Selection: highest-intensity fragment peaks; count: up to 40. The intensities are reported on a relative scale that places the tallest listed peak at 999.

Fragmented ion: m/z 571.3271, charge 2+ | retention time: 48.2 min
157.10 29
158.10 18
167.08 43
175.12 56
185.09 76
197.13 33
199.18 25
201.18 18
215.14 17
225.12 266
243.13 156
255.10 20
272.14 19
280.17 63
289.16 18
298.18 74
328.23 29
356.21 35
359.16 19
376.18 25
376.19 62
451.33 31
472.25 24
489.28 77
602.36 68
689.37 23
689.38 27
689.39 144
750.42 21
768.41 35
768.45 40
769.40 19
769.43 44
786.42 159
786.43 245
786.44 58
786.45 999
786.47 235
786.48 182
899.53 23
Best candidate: (+42.01)-SLIPSLLSNR
Estimated confidence: almost certain
Chemical formula: C50H88N14O16
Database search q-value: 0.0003
Protein match: SHSP domain-containing protein (Ahy_B02g060908, A0A445AJS6)
Protein positions: 2-11
Measured neutral mass: 1140.640 Da
Fragment ions:
157.10 internal PS-CO
167.08 internal PS-H2O
175.12 y1
185.09 internal PS
215.14 a2
225.12 b2-H2O
243.13 b2
272.14 y2-NH3
289.16 y2
356.21 b3
359.16 y3-NH3
376.19 y3
472.25 y4-NH3
489.28 y4
602.36 y5
689.39 y6
786.45 y7
899.53 y8

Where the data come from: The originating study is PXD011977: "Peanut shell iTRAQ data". Biological source: Arachis hypogaea. Sample details: run type: fraction series; material: shell; extract: high-pH reversed-phase peptide fraction; itraq channels: mixed treatment conditions. Proteolytic enzyme: trypsin. Data acquired on TripleTOF 5600.